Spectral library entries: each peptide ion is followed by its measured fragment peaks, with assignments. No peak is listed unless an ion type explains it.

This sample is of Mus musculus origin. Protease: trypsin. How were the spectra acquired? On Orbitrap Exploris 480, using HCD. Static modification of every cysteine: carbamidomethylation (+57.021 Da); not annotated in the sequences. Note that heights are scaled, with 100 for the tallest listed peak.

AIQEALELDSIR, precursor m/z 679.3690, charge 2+
[
> 157.133 92 "a2",
> 158.093 7 "y1-NH3",
> 173.128 9 "SI-CO internal",
> 175.119 45 "y1",
> 183.113 7 "SI-H2O internal",
> 185.129 37 "b2",
> 201.087 8 "EA internal",
> 201.123 14 "SI internal",
> 215.139 16 "LE-CO internal",
> 229.118 5 "LD internal",
> 230.112 12 "QE-CO internal",
> 240.098 13 "QE-H2O internal",
> 242.150 13 "IQ internal",
> 243.135 11 "LE internal",
> 258.108 30 "QE internal",
> 288.204 8 "y2",
> 296.159 5 "b3-NH3",
> 311.136 8 "QEA-H2O internal",
> 313.188 25 "b3",
> 314.172 7 "EAL internal",
> 329.145 22 "QEA internal",
> 375.235 54 "y3",
> 425.199 12 "b4-NH3",
> 442.228 15 "b4",
> 490.262 28 "y4",
> 578.303 53 "y10-H2O 2+",
> 603.347 58 "y5",
> 714.378 8 "y6-H2O",
> 732.388 89 "y6",
> 845.473 85 "y7",
> 916.510 100 "y8",
> 983.505 7 "b9",
> 1027.546 14 "y9-H2O",
> 1045.552 85 "y9",
> 1155.597 6 "y10-H2O",
> 1156.588 29 "y10-NH3",
> 1173.610 41 "y10"
]
Confidence in the match: 0.99